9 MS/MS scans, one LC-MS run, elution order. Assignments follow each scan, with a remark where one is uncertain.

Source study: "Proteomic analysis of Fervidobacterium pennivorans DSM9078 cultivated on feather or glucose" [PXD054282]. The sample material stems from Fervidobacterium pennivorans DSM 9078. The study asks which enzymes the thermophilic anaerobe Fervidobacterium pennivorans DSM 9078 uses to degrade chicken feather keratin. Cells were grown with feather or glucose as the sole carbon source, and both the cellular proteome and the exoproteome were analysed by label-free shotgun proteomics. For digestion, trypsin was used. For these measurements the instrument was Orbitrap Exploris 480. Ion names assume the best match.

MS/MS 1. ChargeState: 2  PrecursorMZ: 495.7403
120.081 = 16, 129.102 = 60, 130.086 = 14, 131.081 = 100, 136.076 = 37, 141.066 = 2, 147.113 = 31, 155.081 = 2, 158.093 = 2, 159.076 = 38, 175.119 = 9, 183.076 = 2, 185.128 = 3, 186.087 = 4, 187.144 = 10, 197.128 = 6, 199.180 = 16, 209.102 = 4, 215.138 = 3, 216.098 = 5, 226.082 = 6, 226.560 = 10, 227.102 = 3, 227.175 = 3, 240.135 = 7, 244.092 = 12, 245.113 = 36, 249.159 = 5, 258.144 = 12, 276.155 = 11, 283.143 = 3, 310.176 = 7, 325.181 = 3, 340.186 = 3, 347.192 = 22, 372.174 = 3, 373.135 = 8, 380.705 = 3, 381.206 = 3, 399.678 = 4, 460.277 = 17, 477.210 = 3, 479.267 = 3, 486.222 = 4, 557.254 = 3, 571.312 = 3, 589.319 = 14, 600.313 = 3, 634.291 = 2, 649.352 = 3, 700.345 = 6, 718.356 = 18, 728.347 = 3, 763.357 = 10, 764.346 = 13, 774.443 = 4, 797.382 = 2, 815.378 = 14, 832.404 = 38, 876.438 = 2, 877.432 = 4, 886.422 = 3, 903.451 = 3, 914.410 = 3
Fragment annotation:
* 129.102 = y1-18
* 130.086 = y1-17
* 131.081 = a2
* 141.066 = b2-18
* 147.113 = y1
* 158.093 = internal AN-28
* 159.076 = b2
* 185.128 = internal LA
* 186.087 = internal AN
* 216.098 = internal NE-28
* 226.082 = internal NE-18
* 244.092 = internal NE
* 258.144 = y2-18
* 276.155 = y2
* 347.192 = y3
* 372.174 = internal EEL
* 373.135 = internal NEE
* 460.277 = y4
* 486.222 = internal NEEL
* 571.312 = y5-18
* 589.319 = y5
* 700.345 = y6-18
* 718.356 = y6
* 815.378 = y7-17
* 832.404 = y7
* 886.422 = y8-17
Possible identities:
1. SANEELAEK, confident
Modifications: none | Mass error: -0.5 ppm | Share of listed intensity explained: 64% | Backbone bonds with an ion: 7 of 8 | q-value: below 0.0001 | Cleavage: one end was not made by the enzyme | Residues whose order the peaks leave open: S1-A2

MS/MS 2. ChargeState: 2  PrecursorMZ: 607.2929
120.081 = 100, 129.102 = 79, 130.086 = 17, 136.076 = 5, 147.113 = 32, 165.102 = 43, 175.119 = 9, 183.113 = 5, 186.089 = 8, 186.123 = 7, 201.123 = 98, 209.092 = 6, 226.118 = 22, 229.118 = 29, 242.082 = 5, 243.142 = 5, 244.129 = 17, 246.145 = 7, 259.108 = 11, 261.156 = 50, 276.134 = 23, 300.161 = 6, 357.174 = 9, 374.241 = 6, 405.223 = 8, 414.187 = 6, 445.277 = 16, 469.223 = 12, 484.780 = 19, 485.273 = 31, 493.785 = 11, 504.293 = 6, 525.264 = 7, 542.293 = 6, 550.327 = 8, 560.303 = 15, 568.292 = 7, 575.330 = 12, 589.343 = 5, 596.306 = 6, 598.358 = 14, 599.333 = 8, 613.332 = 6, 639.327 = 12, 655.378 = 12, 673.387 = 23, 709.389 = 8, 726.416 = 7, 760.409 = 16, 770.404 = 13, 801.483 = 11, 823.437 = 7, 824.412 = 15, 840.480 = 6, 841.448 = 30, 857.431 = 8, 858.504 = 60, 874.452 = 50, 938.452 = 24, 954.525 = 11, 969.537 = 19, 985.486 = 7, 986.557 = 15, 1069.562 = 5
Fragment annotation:
* 120.081 = immonium F
* 175.119 = y1
* 259.108 = b2-17
* 276.134 = b2
* 405.223 = y3-64
* 469.223 = y3
* 504.293 = y4-64
* 568.292 = y4
* 575.330 = y5-64
* 639.327 = y5
* 760.409 = y7-64
* 824.412 = y7
* 874.452 = y8-64
* 938.452 = y8
Possible identities:
1. FQNGQAVFM[Oxidation]R, probable
Modifications: oxidation on M9 | Mass error: +0.2 ppm | Share of listed intensity explained: 26% | Backbone bonds with an ion: 6 of 9 | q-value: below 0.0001 | Cleavage: one end was not made by the enzyme | Residues whose order the peaks leave open: F1-Q2, G4-Q5, F8-M9

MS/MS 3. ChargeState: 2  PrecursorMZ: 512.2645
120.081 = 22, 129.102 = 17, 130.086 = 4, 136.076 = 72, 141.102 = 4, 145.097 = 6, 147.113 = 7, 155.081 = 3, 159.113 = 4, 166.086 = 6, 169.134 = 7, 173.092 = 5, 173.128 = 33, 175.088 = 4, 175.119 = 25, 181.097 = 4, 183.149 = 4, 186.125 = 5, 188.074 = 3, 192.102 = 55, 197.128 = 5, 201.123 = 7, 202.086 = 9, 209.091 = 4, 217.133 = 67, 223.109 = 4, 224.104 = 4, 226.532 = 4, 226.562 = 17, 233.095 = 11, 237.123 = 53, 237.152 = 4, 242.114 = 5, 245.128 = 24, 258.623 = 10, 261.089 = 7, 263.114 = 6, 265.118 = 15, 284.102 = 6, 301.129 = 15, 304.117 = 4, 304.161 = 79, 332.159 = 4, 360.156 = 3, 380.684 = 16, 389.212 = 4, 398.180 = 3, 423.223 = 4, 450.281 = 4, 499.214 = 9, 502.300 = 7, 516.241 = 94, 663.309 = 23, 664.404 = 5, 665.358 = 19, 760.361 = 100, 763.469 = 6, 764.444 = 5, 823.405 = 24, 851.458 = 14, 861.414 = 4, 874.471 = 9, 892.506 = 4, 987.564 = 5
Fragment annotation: no assignments
Possible identities: unidentified

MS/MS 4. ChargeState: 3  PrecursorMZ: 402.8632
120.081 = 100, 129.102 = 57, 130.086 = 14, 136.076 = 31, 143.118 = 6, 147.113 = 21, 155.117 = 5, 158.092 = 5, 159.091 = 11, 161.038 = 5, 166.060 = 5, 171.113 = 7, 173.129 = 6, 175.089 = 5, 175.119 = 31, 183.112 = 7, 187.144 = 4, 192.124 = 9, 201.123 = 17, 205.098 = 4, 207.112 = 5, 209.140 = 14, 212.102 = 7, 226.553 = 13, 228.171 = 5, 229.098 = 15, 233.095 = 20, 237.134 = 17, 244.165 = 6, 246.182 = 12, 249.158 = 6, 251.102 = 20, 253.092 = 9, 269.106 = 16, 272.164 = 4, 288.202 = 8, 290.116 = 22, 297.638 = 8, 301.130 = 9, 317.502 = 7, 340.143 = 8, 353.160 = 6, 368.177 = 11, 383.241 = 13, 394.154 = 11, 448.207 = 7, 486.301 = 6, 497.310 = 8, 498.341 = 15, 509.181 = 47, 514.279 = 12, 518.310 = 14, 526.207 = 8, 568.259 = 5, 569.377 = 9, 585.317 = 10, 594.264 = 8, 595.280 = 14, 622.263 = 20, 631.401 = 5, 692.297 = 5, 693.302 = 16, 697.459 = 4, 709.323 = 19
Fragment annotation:
* 129.102 = y1-18
* 130.086 = y1-17
* 147.113 = y1
* 192.124 = y3^2+
* 228.171 = y2-18
* 229.098 = a2
* 246.182 = y2
* 317.502 = y8^3+
* 340.143 = internal AMH
* 368.177 = internal MHV
* 383.241 = y3
* 394.154 = b3
* 509.181 = b4
* 514.279 = y4
* 585.317 = y5
* 622.263 = b5
* 693.302 = b6
Possible identities:
1. C[Pyro-carbamidomethyl]IHDIAMHVK, likely

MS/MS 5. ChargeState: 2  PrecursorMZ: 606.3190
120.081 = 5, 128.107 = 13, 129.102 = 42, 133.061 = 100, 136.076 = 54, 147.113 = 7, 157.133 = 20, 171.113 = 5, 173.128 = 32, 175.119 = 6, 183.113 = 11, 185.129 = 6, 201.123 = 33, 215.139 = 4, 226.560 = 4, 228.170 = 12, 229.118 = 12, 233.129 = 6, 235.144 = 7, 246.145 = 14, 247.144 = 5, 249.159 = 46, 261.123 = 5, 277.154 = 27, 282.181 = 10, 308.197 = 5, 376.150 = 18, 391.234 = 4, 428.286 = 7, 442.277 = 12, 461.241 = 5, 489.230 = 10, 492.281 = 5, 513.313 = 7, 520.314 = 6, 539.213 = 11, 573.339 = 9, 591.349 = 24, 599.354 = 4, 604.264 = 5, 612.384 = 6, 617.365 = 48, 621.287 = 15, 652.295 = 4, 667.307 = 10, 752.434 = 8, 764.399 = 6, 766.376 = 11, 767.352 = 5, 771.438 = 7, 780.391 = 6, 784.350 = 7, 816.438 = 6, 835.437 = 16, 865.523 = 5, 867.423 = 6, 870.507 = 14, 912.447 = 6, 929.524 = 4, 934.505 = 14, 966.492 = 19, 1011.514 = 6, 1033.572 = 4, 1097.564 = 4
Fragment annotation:
* 133.061 = y1
* 136.076 = immonium Y
* 173.128 = a2
* 183.113 = b2-18
* 201.123 = b2
* 228.170 = internal VK
* 229.118 = y2-17
* 233.129 = internal YP-28
* 246.145 = y2
* 261.123 = internal YP
* 282.181 = b3-18
* 376.150 = internal PYD
* 391.234 = internal VKY
* 428.286 = b4
* 489.230 = internal PYDL
* 492.281 = internal TVKY
* 539.213 = internal YPYD
* 573.339 = b5-18
* 591.349 = b5
* 604.264 = y5-17
* 621.287 = y5
* 784.350 = y6
* 912.447 = y7
* 966.492 = b8
* 1011.514 = y8
Possible identities:
1. VTVKYPYDLN, confident
Modifications: none | Mass error: +0.0 ppm | Share of listed intensity explained: 51% | Backbone bonds with an ion: 6 of 9 | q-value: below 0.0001 | Cleavage: one end was not made by the enzyme | Residues whose order the peaks leave open: V1-T2, P6-D8

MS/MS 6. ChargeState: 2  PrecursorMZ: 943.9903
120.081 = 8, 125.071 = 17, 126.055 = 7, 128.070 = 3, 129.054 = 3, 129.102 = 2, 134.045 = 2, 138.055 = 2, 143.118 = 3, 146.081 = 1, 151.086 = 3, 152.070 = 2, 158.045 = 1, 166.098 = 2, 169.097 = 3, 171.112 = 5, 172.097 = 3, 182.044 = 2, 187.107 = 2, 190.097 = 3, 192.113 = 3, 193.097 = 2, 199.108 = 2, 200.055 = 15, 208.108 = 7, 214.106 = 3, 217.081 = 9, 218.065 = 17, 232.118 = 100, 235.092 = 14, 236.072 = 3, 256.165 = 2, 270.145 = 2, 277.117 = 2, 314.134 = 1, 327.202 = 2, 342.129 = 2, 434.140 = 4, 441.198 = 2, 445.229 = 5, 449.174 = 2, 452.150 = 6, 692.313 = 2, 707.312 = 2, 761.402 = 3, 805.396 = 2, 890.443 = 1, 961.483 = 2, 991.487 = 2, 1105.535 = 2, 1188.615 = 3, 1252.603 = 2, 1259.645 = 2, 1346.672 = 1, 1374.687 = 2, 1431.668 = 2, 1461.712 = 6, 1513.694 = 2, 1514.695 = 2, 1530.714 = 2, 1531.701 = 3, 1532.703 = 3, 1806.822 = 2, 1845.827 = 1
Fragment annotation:
* 256.165 = b3
* 327.202 = b4
* 692.313 = y7
* 805.396 = y8
* 961.483 = y10
* 1188.615 = y13
* 1259.645 = y14
* 1374.687 = y15
* 1461.712 = y16
Possible identities:
1. LAAAVSN[Deamidated]AGGLGVIGSGAMNR, probable
Modifications: deamidation on N7 | Mass error: -1.0 ppm | Share of listed intensity explained: 7% | Backbone bonds with an ion: 9 of 20 | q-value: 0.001 | Residues whose order the peaks leave open: L1-A3, G9-L11, G12-V13, G15-R21

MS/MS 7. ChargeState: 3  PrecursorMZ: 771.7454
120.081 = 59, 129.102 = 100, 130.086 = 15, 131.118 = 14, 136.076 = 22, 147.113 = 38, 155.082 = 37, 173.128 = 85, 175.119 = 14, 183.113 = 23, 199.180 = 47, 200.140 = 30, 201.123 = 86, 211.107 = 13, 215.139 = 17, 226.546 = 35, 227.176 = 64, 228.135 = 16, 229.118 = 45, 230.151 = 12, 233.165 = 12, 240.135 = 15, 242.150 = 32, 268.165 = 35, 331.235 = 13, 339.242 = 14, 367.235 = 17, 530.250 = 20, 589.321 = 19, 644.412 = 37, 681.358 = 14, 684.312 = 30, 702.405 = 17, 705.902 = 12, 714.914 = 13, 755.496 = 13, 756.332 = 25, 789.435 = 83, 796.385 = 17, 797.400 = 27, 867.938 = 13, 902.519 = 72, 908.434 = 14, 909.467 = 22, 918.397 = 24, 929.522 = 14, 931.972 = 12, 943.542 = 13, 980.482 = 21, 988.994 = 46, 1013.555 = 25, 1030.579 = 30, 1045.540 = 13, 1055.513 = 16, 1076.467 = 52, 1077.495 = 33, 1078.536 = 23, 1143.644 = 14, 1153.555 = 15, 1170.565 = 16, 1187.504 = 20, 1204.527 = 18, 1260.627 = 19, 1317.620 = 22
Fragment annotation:
* 129.102 = y1-18
* 130.086 = y1-17
* 147.113 = y1
* 201.123 = a2
* 211.107 = b2-18
* 229.118 = b2
* 331.235 = y3
* 589.321 = y5
* 702.405 = y6
* 789.435 = y7
* 902.519 = y8
* 909.467 = b8-18
* 1013.555 = y9-17
* 1030.579 = y9
* 1170.565 = b10
Possible identities:
1. EVVEKVENENLQISLEEALK, probable
Modifications: none | Mass error: +1.4 ppm | Share of listed intensity explained: 33% | Backbone bonds with an ion: 9 of 19 | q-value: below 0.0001 | Cleavage: one end was not made by the enzyme | Residues whose order the peaks leave open: E1-V2, V3-N10, A18-L19

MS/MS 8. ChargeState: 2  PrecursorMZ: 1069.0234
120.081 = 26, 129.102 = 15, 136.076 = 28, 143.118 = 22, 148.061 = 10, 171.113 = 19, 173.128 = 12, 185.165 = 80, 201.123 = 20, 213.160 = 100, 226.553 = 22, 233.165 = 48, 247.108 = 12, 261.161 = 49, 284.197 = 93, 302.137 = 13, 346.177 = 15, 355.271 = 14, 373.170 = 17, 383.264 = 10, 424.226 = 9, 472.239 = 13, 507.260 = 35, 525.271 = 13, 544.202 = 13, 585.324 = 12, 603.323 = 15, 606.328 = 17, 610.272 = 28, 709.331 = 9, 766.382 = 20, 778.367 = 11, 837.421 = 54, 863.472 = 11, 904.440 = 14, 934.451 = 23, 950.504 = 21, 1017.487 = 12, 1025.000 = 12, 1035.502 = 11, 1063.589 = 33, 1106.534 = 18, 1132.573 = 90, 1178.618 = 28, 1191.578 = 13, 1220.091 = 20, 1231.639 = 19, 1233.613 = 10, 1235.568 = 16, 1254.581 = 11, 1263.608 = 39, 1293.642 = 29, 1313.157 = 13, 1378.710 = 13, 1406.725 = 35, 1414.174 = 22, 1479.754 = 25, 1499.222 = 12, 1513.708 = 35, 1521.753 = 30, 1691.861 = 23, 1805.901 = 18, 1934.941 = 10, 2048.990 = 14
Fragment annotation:
* 120.081 = immonium F
* 136.076 = immonium Y
* 148.061 = y1
* 233.165 = a2
* 261.161 = b2
* 424.226 = b3
* 507.260 = b4-18
* 525.271 = b4
* 606.328 = b5-18
* 904.440 = y9
* 1233.613 = b10
* 1513.708 = y14
Possible identities:
1. FIYTVPNFHNPAGVTMSLE, probable
Modifications: none | Mass error: -1.3 ppm | Share of listed intensity explained: 19% | Backbone bonds with an ion: 6 of 18 | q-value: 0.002 | Cleavage: one end was not made by the enzyme | Residues whose order the peaks leave open: F1-I2, P6-N10, P11-L18

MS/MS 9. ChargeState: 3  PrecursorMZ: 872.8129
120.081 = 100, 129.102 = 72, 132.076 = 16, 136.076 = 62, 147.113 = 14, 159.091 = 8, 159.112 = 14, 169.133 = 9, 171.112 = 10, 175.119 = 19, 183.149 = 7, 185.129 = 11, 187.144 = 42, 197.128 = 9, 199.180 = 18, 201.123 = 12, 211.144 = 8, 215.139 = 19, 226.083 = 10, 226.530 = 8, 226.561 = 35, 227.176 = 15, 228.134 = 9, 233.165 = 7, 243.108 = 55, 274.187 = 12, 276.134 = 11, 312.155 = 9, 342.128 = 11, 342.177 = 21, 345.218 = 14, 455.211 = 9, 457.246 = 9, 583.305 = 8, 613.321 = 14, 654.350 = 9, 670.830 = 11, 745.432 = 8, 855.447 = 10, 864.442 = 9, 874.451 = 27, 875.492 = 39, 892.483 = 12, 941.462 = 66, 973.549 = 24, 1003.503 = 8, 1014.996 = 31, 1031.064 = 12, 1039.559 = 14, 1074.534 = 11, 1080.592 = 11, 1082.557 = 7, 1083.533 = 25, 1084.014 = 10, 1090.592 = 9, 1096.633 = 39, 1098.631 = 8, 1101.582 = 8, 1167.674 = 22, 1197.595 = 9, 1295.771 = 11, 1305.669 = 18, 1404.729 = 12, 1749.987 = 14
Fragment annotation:
* 175.119 = y1
* 187.144 = a2
* 197.128 = b2-18
* 215.139 = b2
* 274.187 = y2
* 312.155 = b3-17
* 342.128 = internal PED
* 342.177 = internal NQV
* 455.211 = internal PEDI
* 583.305 = internal PEDIK
* 654.350 = internal PEDIKA
* 875.492 = y16^2+
* 973.549 = y18^2+
* 1031.064 = y19^2+
* 1080.592 = y20^2+
* 1096.633 = y10
* 1167.674 = y11
* 1295.771 = y12
* 1749.987 = y16
Possible identities:
1. TINQVDPVPEDIKAPILELADAVR, probable
Modifications: none | Mass error: -0.1 ppm | Share of listed intensity explained: 28% | Backbone bonds with an ion: 10 of 23 | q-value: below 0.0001 | Cleavage: one end was not made by the enzyme | Residues whose order the peaks leave open: T1-I2, N3-Q4, P7-V8, P9-I12, P15-A22